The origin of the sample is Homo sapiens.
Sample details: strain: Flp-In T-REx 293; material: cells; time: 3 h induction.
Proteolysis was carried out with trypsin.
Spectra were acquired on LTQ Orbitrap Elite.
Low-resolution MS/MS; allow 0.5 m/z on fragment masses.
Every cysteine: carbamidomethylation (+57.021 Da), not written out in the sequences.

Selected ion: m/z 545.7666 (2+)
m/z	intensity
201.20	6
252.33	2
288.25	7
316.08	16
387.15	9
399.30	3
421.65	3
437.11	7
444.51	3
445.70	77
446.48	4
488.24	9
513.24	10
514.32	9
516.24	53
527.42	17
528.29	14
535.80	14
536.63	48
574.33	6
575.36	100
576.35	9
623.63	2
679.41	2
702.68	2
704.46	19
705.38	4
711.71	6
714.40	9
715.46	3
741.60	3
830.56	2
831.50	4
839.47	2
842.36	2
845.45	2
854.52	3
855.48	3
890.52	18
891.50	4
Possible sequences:
* AEWEPPEAR(+6) - almost certain
Precursor mass error: -0.0 ppm | Share of listed intensity explained: 71% | From protein: Xaa-Arg dipeptidase (PM20D2, Q8IYS1) | Protein positions: 89-97 | Protein's organism: Homo sapiens | Precursor neutral mass: 1089.519 Da
Annotated peaks: 252.33: y2, 575.36: y5, 288.25: y5^2+, 704.46: y6, 890.52: y7, 445.70: y7^2+, 201.20: b2, 387.15: b3, 516.24: b4, 839.47: b7, 488.24: a4, 536.63: precursor-18^2+, 576.35: y5 13C, 705.38: y6 13C, 891.50: y7 13C